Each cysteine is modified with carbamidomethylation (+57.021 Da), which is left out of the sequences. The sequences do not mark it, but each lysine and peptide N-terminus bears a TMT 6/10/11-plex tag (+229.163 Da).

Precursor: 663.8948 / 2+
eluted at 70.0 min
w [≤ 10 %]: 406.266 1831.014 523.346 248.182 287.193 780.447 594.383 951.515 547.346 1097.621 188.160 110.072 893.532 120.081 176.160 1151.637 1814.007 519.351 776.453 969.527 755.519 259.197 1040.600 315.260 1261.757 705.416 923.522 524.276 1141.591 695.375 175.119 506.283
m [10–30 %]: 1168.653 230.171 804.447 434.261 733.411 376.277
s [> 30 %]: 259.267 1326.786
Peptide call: GFIDAAFK [very strong, 99%]
Mods: only the fixed ones
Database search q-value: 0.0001
Protein: Putative ribosomal RNA large subunit methyltransferase YwbD (ywbD, P39587)
Position in protein: 351-358
Species: Bacillus subtilis
Precursor neutral mass: 1325.775 Da
Residues the ladder does not order: D4-A5
Identified fragments: {"y(1)+": 376.277, "y(2)+": 523.346, "y(3)+": 594.383, "y(5)+": 780.447, "y(6)+": 893.532, "y(7)+": 1040.600, "b(1)+": 287.193, "b(2)+": 434.261, "b(3)+": 547.346, "b(5)+": 733.411, "b(6)+": 804.447, "b(7)+": 951.515, "a(1)+": 259.197, "a(2)+": 406.266, "a(3)+": 519.351, "a(5)+": 705.416, "a(6)+": 776.453, "a(7)+": 923.522, "parent+": 1326.786, "immonium F": 120.081, "tag ion": 230.171}

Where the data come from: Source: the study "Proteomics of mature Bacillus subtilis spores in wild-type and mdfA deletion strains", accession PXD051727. Sampled organism(s): Bacillus subtilis PY79. The sample: strain: PY79; material: mature spores; extract: high pH reversed-phase peptide fraction; fraction: 6. Protein cleavage by trypsin. Run on Orbitrap Fusion.